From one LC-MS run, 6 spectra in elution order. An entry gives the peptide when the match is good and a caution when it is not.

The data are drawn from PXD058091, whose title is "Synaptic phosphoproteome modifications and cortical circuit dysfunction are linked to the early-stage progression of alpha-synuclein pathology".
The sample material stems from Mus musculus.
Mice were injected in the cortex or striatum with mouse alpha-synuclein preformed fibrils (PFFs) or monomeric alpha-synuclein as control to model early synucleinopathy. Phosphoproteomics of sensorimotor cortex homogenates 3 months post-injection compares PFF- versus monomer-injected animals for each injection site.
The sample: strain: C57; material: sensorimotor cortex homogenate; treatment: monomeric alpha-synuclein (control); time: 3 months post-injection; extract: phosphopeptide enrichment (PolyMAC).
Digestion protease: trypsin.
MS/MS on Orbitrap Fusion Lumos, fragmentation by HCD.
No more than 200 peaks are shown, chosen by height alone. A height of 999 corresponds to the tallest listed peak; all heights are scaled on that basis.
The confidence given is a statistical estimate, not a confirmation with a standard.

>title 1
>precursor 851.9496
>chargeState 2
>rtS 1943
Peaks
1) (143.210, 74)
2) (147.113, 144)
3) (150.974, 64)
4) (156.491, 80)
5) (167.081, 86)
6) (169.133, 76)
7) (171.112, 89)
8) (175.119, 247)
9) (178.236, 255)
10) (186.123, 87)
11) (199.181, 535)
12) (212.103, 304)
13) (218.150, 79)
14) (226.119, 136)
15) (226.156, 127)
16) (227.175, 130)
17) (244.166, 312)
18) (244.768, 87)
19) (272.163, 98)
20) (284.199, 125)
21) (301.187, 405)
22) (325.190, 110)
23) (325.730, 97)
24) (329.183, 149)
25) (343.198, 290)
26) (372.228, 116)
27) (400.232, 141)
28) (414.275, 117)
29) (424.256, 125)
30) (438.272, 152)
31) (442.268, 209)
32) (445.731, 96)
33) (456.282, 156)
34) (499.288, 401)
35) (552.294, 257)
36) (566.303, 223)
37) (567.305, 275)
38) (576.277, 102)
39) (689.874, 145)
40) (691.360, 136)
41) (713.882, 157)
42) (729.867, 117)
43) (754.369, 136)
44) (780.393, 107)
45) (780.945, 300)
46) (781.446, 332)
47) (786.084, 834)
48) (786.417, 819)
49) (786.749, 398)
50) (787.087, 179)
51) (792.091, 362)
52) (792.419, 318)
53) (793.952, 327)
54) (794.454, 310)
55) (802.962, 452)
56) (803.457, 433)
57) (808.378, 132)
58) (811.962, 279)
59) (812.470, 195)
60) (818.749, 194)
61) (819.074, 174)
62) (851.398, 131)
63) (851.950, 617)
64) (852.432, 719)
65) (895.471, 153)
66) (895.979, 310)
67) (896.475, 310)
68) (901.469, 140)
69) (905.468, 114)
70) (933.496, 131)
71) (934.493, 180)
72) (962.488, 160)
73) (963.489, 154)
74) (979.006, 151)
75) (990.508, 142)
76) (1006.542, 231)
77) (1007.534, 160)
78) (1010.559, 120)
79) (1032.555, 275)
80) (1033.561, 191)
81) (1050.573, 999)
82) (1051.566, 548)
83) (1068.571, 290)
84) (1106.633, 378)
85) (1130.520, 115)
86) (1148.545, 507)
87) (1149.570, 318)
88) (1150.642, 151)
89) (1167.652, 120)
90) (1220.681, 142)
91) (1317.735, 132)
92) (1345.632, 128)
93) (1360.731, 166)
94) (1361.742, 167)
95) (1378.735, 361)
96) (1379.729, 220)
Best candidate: LIGTAVPQRTS(+79.97)PTGPK
Conf.: 0.85
Runners-up: LIGTAVPQRT(+79.97)SPTGPK [0.10]
Calculated mass: 1701.8815 Da
Precursor error: +1.9 ppm
Observed mass: 1701.885 Da
Fragment assignments (best match):
y1 147.113
a2 199.181
y2-H2O 226.156
b2 227.175
y2 244.166
int. IGT 272.163
b3 284.199
y3 301.187
int. VPQ 325.190
int. GTAV 329.183
int. IGTA 343.198
b5-H2O 438.272
b5 456.282
y5 499.288
y14-H3PO4 2+ 689.874
y14-H2O 2+ 729.867
precursor-H3PO4 2+ 802.962
precursor-H3PO4 2+ M+1 803.457
precursor 2+ 851.950
y10-H3PO4 1050.573
b11-H3PO4 1106.633
y10 1148.545
y12-H3PO4 1220.681
b14-H3PO4 1361.742
y14-H3PO4 1378.735
y14-H3PO4 M+1 1379.729

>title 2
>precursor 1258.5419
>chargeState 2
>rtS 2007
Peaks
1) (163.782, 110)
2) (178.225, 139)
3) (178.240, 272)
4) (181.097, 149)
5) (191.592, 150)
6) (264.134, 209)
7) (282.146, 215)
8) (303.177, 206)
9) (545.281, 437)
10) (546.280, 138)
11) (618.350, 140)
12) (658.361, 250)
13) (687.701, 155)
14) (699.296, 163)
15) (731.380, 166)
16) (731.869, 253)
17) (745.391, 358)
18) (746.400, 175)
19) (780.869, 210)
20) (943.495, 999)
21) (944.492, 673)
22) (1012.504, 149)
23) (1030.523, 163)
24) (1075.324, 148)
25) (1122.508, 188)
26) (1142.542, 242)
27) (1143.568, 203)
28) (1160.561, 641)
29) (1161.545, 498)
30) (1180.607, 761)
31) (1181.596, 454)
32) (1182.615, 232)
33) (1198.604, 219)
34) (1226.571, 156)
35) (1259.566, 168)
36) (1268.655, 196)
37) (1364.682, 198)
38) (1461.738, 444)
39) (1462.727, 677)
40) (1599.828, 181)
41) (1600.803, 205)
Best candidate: AAPTTSSSSS(+79.97)PPS(+79.97)PASPTSLNQGAR
Conf.: 0.25
Runners-up: AAPTTSSSSS(+79.97)PPSPAS(+79.97)PTSLNQGAR [0.15]; AAPTTS(+79.97)SSSSPPS(+79.97)PASPTSLNQGAR [0.05]; AAPTTSS(+79.97)SSSPPS(+79.97)PASPTSLNQGAR [0.05]
Observed mass: 2515.069 Da
Fragment assignments (best match):
y3 303.177
y5 545.281
y5 M+1 546.280
y6 658.361
y15-H3PO4 2+ 731.380
y7 745.391
y7 M+1 746.400
y9 943.495
y9 M+1 944.492
y10-H2O 1012.504
y10 1030.523
y12-H2O 1180.607
y12 1198.604
y14-H3PO4 1364.682
y15-H3PO4 1461.738

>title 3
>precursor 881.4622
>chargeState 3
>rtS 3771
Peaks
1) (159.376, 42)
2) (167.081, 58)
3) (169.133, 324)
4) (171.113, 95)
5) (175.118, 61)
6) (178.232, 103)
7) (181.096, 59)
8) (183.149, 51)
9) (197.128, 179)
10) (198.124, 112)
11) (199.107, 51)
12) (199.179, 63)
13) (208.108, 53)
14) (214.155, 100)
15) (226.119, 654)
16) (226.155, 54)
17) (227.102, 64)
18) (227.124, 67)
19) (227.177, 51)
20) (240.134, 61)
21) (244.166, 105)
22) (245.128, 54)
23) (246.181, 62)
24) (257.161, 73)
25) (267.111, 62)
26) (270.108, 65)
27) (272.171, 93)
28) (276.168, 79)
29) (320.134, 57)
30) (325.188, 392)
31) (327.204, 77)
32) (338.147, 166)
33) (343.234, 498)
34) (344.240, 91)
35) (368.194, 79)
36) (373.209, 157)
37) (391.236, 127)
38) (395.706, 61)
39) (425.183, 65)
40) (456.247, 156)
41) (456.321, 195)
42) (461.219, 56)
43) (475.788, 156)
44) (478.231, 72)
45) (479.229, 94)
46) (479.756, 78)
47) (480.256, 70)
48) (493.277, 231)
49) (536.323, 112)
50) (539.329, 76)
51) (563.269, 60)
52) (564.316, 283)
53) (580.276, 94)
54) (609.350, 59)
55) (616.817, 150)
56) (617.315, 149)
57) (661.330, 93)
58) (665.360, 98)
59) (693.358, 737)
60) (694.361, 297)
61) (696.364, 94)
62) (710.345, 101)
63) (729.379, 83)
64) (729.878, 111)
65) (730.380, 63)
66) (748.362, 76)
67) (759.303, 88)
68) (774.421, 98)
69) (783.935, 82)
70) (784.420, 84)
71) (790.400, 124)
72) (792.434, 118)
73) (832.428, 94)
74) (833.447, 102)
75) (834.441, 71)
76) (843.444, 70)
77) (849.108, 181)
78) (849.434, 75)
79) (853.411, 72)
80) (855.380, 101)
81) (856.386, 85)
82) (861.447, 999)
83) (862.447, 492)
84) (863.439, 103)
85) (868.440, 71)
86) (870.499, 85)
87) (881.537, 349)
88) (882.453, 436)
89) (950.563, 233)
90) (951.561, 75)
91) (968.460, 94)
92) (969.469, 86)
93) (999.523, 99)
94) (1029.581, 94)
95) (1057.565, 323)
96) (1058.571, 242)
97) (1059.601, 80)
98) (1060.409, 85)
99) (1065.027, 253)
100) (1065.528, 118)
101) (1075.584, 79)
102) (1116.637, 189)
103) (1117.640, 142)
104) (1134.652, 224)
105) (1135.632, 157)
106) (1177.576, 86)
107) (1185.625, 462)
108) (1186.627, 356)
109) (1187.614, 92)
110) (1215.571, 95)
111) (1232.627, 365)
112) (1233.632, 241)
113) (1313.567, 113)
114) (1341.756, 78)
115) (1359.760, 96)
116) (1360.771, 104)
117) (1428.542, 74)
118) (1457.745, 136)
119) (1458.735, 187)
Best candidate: LLEHAEPAPVQPQPSS(+79.97)PQTVLPVK
Conf.: 0.95
Runners-up: LLEHAEPAPVQPQPSSPQT(+79.97)VLPVK [0.05]
Calculated mass: 2641.3517 Da
Precursor error: +5.0 ppm
Observed mass: 2641.365 Da
Fragment assignments (best match):
int. PV-CO 169.133
int. PV 197.128
int. QP-CO 198.124
int. EP-CO 199.107
a2 199.179
int. QP 226.119
int. EP 227.102
int. QP M+1 227.124
b2 227.177
y2 246.181
int. EH 267.111
int. EHA-H2O 320.134
int. PVQ 325.188
int. EHA 338.147
y3 343.234
y3 M+1 344.240
b7 2+ 395.706
y4 456.321
y9-H3PO4 2+ 475.788
b9 2+ 479.756
b9 2+ M+1 480.256
b4 493.277
a5 536.323
b5 564.316
y11 2+ 616.817
y11 2+ M+1 617.315
a6 665.360
b6 693.358
b6 M+1 694.361
y13 2+ 729.379
y13 2+ M+1 729.878
y13 2+ M+2 730.380
b7 790.400
b16-H3PO4 2+ 832.428
a8 833.447
b8-H2O 843.444
b8 861.447
b8 M+1 862.447
y9-H3PO4 950.563
y9-H3PO4 M+1 951.561
b10 1057.565
b10 M+1 1058.571
y11-H3PO4 1134.652
b11 1185.625
b11 M+1 1186.627
y11 1232.627
y11 M+1 1233.632
y13-H3PO4 1359.760
y13-H3PO4 M+1 1360.771
y13 1457.745

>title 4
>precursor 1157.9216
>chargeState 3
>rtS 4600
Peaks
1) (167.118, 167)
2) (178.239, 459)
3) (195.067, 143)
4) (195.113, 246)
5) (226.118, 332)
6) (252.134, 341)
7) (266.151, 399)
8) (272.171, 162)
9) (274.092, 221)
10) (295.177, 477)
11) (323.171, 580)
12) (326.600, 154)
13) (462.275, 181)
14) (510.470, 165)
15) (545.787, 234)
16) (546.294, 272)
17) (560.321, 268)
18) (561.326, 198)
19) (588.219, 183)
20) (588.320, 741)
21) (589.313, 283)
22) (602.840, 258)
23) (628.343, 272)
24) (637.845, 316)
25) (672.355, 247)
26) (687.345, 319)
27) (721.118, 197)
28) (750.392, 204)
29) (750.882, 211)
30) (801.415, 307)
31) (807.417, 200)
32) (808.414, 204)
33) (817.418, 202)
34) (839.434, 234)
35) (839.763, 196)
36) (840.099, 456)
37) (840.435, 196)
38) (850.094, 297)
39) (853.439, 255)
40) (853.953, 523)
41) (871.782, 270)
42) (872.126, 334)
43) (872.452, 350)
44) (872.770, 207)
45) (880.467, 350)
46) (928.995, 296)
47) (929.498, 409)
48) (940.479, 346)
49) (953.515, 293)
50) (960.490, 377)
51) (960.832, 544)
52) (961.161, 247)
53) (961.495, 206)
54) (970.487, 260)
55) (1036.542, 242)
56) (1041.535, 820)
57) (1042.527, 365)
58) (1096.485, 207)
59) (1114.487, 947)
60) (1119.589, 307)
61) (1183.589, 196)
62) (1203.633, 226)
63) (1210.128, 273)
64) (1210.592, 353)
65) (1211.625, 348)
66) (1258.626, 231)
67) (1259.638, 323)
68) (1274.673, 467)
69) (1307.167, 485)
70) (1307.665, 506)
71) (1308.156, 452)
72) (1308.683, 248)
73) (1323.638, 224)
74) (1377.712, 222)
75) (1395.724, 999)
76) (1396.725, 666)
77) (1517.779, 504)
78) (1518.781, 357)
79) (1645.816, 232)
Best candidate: RLNNLSPASHLASSS(+79.97)PPPGLPSGLPSGLPSGSPSR
Conf.: 0.40
Runners-up: RLNNLSPASHLAS(+79.97)SSPPPGLPSGLPSGLPSGSPSR [0.35]; RLNNLSPASHLASS(+79.97)SPPPGLPSGLPSGLPSGSPSR [0.10]
Observed mass: 3470.743 Da
Fragment assignments (best match):
y5 2+ 252.134
b10 2+ 545.787
b12 2+ 637.845
b13-H2O 2+ 672.355
y7 687.345
y9-H2O 839.434
y9-H2O M+1 840.435
y19 2+ 880.467
y20 2+ 928.995
y20 2+ M+1 929.498
b9 953.515
y11 1041.535
b11 1203.633
y13 1211.625
b12 1274.673
y15-H2O 1377.712
y15 1395.724
y15 M+1 1396.725
b15-H3PO4 1517.779
b15-H3PO4 M+1 1518.781

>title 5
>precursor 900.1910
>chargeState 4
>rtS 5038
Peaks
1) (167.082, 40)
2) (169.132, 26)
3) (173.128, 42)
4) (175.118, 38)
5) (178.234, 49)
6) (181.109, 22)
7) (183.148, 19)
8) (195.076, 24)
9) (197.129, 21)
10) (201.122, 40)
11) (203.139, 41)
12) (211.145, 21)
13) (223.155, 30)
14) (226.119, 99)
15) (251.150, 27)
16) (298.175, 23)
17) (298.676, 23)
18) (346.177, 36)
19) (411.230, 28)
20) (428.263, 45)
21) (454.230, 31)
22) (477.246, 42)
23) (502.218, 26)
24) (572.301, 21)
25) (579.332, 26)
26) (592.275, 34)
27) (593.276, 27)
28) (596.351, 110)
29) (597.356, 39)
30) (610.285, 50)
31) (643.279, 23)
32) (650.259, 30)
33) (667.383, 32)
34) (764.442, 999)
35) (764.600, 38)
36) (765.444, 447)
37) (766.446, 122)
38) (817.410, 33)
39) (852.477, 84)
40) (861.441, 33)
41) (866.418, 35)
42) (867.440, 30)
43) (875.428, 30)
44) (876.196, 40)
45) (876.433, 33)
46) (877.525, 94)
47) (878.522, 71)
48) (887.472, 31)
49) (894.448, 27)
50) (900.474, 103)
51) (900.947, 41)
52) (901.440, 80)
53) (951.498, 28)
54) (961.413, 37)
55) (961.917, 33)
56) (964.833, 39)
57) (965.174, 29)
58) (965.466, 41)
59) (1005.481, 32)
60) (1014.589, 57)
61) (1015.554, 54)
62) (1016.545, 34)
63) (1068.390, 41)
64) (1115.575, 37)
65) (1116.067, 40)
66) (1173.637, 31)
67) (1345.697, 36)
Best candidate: SS(+79.97)PQLDPLRKS(+79.97)PTMEQAVQTASAHLPAPAPVGR
Conf.: 0.30
Runners-up: S(+79.97)SPQLDPLRKS(+79.97)PTMEQAVQTASAHLPAPAPVGR [0.20]; SS(+79.97)PQLDPLRKSPTMEQAVQTAS(+79.97)AHLPAPAPVGR [0.10]; SS(+79.97)PQLDPLRKSPTMEQAVQT(+79.97)ASAHLPAPAPVGR [0.05]
Observed mass: 3596.735 Da
Fragment assignments (best match):
int. PV-CO 169.132
y1 175.118
int. PL-CO 183.148
int. PV 197.129
int. PL 211.145
int. HL-CO 223.155
int. PQ 226.119
int. HL 251.150
y4-NH3 411.230
y4 428.263
int. PQLD 454.230
y6-NH3 579.332
y6 596.351
y6 M+1 597.356
b6-H3PO4 610.285
y7 667.383
y8 764.442
y8 M+1 765.444
y8 M+2 766.446
y9 877.525
y9 M+1 878.522
y10 1014.589

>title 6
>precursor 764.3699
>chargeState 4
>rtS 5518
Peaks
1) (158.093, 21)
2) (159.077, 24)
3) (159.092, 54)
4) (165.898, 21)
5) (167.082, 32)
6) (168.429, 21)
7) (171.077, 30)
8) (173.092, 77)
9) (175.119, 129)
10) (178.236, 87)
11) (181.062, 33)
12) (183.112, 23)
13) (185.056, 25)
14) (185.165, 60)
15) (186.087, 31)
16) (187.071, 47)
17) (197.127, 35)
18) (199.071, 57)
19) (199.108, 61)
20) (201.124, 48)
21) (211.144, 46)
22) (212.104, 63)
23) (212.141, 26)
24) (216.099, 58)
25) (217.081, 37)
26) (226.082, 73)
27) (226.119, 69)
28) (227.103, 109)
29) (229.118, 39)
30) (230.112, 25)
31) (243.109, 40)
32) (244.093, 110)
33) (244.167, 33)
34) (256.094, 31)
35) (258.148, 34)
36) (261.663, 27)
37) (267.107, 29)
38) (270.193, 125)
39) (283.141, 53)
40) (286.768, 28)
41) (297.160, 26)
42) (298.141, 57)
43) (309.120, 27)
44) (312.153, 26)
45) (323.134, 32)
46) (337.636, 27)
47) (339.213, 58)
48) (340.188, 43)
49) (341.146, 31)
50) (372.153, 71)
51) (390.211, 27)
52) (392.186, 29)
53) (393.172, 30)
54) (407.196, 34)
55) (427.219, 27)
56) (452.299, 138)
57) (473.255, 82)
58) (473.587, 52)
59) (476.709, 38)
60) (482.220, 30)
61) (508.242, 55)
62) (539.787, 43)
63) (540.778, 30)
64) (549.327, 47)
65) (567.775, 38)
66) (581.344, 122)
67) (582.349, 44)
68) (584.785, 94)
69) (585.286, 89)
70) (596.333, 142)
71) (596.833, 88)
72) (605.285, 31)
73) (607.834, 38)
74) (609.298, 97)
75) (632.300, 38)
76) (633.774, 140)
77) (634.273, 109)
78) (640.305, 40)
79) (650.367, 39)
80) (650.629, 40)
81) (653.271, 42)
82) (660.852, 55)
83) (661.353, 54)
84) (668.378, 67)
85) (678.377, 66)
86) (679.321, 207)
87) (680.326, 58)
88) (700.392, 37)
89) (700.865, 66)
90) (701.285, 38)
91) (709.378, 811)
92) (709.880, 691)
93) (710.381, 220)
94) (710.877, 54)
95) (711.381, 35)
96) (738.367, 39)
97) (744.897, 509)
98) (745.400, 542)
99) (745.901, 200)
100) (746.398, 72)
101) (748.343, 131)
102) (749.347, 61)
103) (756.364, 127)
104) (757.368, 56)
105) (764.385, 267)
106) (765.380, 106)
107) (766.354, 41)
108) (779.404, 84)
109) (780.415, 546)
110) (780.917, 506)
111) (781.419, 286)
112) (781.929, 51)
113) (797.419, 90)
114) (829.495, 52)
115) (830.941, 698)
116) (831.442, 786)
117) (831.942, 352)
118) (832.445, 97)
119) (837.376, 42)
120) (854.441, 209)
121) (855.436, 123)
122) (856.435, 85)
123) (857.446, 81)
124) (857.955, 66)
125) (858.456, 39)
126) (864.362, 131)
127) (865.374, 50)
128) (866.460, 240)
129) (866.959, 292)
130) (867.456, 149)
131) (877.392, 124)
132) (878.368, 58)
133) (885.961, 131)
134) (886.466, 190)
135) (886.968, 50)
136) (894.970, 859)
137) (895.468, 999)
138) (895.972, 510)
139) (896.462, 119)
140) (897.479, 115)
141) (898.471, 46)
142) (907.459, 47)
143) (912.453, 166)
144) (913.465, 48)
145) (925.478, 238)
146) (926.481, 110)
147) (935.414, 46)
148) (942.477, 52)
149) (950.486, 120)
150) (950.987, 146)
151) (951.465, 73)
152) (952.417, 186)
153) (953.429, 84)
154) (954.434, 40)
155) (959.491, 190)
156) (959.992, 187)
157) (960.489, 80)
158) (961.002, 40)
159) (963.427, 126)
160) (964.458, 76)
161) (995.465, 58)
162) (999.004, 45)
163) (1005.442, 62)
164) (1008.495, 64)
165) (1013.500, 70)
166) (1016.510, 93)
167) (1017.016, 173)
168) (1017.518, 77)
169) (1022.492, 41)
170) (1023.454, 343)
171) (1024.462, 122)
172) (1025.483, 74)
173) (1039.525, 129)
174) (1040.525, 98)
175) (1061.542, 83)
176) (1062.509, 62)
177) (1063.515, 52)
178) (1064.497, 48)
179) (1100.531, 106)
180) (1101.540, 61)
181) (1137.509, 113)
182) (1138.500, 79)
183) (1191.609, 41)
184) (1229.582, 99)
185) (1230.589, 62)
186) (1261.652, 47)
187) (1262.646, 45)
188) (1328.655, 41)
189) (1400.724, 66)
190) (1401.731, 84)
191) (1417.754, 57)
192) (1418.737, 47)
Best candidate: RLS(+79.97)LESEGANEGATAAPELSALEEAFRR
Conf.: 0.99
Runners-up: none
Calculated mass: 3053.4455 Da
Precursor error: +1.6 ppm
Observed mass: 3053.450 Da
Fragment assignments:
y1-NH3 158.093
int. SA 159.077
int. AT 173.092
y1 175.119
int. LS-H2O 183.112
int. AN 186.087
int. EG 187.071
int. ES-H2O 199.071
int. PE-CO 199.108
int. LS 201.124
int. NE-CO 216.099
int. ES 217.081
int. NE-H2O 226.082
int. PE 227.103
int. GAN 243.109
int. NE 244.093
b2 270.193
int. APE 298.141
b3-H3PO4 339.213
int. PEL 340.188
int. EGAN 372.153
int. PELS 427.219
b4-H3PO4 452.299
y12 3+ 473.255
y12 3+ M+1 473.587
b8 2+ 476.709
y9 2+ 539.787
y4 549.327
b5-H3PO4 581.344
b5-H3PO4 M+1 582.349
b11-H3PO4 2+ 584.785
b11-H3PO4 2+ M+1 585.286
y10 2+ 596.333
y10 2+ M+1 596.833
b11 2+ 633.774
b11 2+ M+1 634.273
y11 2+ 660.852
y11 2+ M+1 661.353
b6-H3PO4 668.378
y5 678.377
b5 679.321
b5 M+1 680.326
y12-NH3 2+ 700.865
y12 2+ 709.378
y12 2+ M+1 709.880
y12 2+ M+2 710.381
y12 2+ M+3 710.877
y13 2+ 744.897
y13 2+ M+1 745.400
y13 2+ M+2 745.901
y13 2+ M+3 746.398
b6-H2O 748.343
b6-H2O M+1 749.347
b6 766.354
y14 2+ 780.415
y14 2+ M+1 780.917
y14 2+ M+2 781.419
b7-H3PO4 797.419
y15 2+ 830.941
y15 2+ M+1 831.442
y15 2+ M+2 831.942
y15 2+ M+3 832.445
b8-H3PO4 854.441
b8-H3PO4 M+1 855.436
b8-H3PO4 M+2 856.435
b8-H3PO4 M+3 857.446
y16 2+ 866.460
y16 2+ M+1 866.959
y16 2+ M+2 867.456
b7-H2O 877.392
b7-NH3 878.368
y17-H2O 2+ 885.961
y17-H2O 2+ M+1 886.466
y17-H2O 2+ M+2 886.968
y17 2+ 894.970
y17 2+ M+1 895.468
y17 2+ M+2 895.972
b9-H3PO4 925.478
b9-H3PO4 M+1 926.481
y18-H2O 2+ 950.486
y18-H2O 2+ M+1 950.987
b8 952.417
y18 2+ 959.491
y18 2+ M+1 959.992
y18 2+ M+2 960.489
a9 995.465
b9-H2O 1005.442
y19 2+ 1016.510
y19 2+ M+1 1017.016
y19 2+ M+2 1017.518
b9 1023.454
b9 M+1 1024.462
b10-H3PO4 1039.525
b10-H3PO4 M+1 1040.525
y9-NH3 1061.542
b10 1137.509
y12-NH3 1400.724
y12-NH3 M+1 1401.731
y12 1417.754